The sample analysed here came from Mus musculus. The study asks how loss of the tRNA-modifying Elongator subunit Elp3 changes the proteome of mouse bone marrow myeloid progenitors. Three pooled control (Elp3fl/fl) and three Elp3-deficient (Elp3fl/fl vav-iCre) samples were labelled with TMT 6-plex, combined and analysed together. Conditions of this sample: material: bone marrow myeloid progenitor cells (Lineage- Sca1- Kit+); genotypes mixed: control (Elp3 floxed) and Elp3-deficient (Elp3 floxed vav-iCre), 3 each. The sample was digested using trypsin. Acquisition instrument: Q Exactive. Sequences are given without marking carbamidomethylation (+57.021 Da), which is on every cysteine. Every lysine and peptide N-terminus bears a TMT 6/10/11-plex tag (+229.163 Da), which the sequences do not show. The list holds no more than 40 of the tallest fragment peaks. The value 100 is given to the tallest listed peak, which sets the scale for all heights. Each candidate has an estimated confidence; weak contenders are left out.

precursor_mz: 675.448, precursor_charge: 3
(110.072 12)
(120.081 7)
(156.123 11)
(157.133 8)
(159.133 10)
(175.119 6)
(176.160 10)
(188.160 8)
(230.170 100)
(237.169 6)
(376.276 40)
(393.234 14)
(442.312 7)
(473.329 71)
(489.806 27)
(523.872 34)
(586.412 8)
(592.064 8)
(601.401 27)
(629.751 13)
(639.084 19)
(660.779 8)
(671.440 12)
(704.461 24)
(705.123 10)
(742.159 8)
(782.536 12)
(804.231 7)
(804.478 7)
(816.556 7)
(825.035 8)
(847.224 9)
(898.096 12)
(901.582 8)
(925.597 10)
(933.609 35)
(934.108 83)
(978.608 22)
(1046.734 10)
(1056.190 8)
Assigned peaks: y1 at 376.276, y5 at 1046.734, y5^2 at 523.872, y8^2 at 816.556, b1 at 393.234, b4 at 978.608, b4^2 at 489.806, b8^2 at 825.035, whole tag at 230.170
Best match: YLKDVTLKK
Probability: 0.90
Formula: C84[13C]16H170N16[15N]4O22
Monoisotopic mass: 2023.3217 Da
Cleavages seen: 3 of 8
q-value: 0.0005
Order not shown by the fragments: L2-D4, V5-K8